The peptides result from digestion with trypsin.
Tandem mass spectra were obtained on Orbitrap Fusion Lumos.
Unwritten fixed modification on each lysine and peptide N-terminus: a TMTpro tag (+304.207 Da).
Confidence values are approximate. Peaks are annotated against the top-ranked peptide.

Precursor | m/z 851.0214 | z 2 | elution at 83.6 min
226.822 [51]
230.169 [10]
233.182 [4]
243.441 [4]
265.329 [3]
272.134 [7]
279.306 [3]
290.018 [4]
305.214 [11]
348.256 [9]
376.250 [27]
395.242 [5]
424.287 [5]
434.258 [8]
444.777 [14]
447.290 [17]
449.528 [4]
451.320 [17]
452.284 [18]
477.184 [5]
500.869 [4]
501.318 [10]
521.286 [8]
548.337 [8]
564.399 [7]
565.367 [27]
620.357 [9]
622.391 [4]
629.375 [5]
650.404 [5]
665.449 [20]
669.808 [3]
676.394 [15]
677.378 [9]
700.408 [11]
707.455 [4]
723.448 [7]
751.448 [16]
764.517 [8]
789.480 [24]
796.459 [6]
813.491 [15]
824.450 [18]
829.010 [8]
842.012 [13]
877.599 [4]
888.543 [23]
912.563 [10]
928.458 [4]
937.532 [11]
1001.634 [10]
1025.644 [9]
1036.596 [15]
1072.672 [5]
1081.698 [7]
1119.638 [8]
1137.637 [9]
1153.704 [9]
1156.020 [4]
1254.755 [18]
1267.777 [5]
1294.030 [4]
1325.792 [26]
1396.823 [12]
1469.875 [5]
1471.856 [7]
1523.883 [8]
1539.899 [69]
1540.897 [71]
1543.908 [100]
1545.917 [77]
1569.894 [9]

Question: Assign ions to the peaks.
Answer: y4 501.318 | y5 629.375 | y6 700.408 | y7 813.491 | y8 912.563 | y9 1025.644 | y10 1153.704 | y11 1254.755 | y12 1325.792 | b1 376.250 | b2 447.290 | b3 548.337 | b4 676.394 | b5 789.480 | b6 888.543 | b7 1001.634 | b8 1072.672 | y2-NH3 272.134 | y7-NH3 796.459 | a1 348.256 | p-H2O++ 842.012 | tag ion 305.214

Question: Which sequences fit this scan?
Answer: AATQLVIAQVLNR
Confidence in the match: very strong

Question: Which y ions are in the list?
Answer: y4, y5, y6, y7, y8, y9, y10, y11 and y12.